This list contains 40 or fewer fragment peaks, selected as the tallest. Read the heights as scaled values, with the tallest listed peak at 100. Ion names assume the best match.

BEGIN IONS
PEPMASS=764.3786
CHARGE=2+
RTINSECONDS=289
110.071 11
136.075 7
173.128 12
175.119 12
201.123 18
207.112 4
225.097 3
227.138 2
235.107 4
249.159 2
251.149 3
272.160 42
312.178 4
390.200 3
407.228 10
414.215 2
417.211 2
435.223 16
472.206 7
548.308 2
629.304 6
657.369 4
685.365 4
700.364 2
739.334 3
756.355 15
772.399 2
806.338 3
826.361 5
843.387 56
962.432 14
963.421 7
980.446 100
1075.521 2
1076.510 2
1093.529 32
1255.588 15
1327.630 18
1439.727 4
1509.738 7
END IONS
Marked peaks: {"175.119": "y1 +R", "312.178": "y2 +H", "472.206": "y3 +C[Carbamidomethyl]", "756.355": "y6 +QGV", "843.387": "y7 +S", "980.446": "y8 +H", "1093.529": "y9 +I", "1327.630": "y11 +AY", "201.123": "b2 +SL", "272.160": "b3 +A", "435.223": "b4 +Y", "548.308": "b5 +I", "685.365": "b6 +H", "772.399": "b7 +S", "739.334": "y6-NH3", "826.361": "y7-NH3", "962.432": "y8-H2O", "963.421": "y8-NH3", "1075.521": "y9-H2O", "1076.510": "y9-NH3", "417.211": "b4-H2O", "173.128": "a2", "407.228": "a4", "657.369": "a6", "207.112": "internal AY-CO", "225.097": "internal HS", "235.107": "internal AY", "251.149": "internal IH", "414.215": "internal YIH", "110.071": "imm H", "136.075": "imm Y"}
Hits: {"SLAYIHSQGVC[Carbamidomethyl]HR": "almost certain, 99%"}
Mods: carbamidomethylation on C11 | Precursor error: +0.9 ppm | Share of listed intensity explained: 91% | Bonds covered: 9 of 12 | Stretches of unproven order: S1-L2, Q8-V10

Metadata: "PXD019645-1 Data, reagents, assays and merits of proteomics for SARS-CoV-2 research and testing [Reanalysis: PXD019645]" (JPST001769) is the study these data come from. Proteins were proteolysed with trypsin. Tandem mass spectra were obtained on Orbitrap Fusion Lumos.